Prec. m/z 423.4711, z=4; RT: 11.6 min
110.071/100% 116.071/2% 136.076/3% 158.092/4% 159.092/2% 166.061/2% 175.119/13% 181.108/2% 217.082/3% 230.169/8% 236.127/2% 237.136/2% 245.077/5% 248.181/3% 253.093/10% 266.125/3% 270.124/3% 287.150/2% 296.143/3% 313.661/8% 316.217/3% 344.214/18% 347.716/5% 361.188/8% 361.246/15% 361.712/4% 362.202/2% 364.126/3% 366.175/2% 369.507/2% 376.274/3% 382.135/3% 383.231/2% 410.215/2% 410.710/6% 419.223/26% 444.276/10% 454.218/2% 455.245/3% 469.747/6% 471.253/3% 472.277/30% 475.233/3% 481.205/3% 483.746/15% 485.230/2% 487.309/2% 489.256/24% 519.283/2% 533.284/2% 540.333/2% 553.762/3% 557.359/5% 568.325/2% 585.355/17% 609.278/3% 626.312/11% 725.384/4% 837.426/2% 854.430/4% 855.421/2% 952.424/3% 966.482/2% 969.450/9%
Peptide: (tmt)-NQLHDEVHQWR
Reliability: 99%
PTMs: a TMT 6/10/11-plex tag on the N-terminus; Formula: C71[13C]4H112N23[15N]O21; Bond coverage: 9 of 10; Protein: Neuroendocrine convertase 2 (PCSK2, P16519); Species: Homo sapiens
Fragment matches:
110.071  imm(H)
158.092  y1-17
159.092  imm(W)
175.119  y1
217.082  internal-DE-28
230.169  intact tag
237.136  internal-VH
245.077  internal-DE
253.093  internal-HD
266.125  internal-HQ
313.661  y4^2
316.217  a1
344.214  b1
361.712  b4^2
364.126  internal-HDE-18
366.175  internal-LHD
369.507  y8^3
382.135  internal-HDE
410.215  b5-18^2
410.710  b5-17^2
419.223  b5^2
444.276  a2
455.245  b2-17
472.277  b2
475.233  b6-17^2
481.205  internal-HDEV
483.746  b6^2
485.230  y7^2
489.256  y3
533.284  b7^2
553.762  y8^2
557.359  a3
568.325  b3-17
585.355  b3
609.278  y4-17
626.312  y4
725.384  y5
837.426  b5
854.430  y6
952.424  y7-17
966.482  b6
969.450  y7

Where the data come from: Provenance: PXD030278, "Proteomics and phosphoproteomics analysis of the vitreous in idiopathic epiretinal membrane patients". The sample under study is from Homo sapiens. Sample details: material: vitreous humor. Protease used: trypsin. Acquisition details: instrument Orbitrap Exploris 480, fragmentation HCD.